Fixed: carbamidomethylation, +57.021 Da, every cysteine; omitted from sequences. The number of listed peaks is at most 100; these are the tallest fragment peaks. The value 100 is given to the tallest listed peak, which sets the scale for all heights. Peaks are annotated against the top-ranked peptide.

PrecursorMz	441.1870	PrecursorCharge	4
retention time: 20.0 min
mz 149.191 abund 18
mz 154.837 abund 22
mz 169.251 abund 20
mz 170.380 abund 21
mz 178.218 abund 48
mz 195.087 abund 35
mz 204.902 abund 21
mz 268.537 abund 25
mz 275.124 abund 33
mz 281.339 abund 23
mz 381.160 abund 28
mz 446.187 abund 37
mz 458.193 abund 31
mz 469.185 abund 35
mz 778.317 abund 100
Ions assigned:
- 778.32: y7
- 458.19: y8++
- 275.12: b2
- 446.19: b4
- 195.09: int HG
Peptide matches:
1) HHGNLCAGHGECEAGR | highly likely
Formula: C68H104N28O24S2
Precursor mass error: -1.7 ppm
Share of listed intensity explained: 47%
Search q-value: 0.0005
Organism: Homo sapiens
Peptide ends: one end was not made by the enzyme
Residues whose order the peaks leave open: G3-N4, L5-G8, G10-R16

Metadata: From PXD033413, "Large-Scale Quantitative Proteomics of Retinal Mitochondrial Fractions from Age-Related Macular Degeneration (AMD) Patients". organism=Homo sapiens. The protease used was trypsin. The instrument used was Orbitrap Fusion Lumos.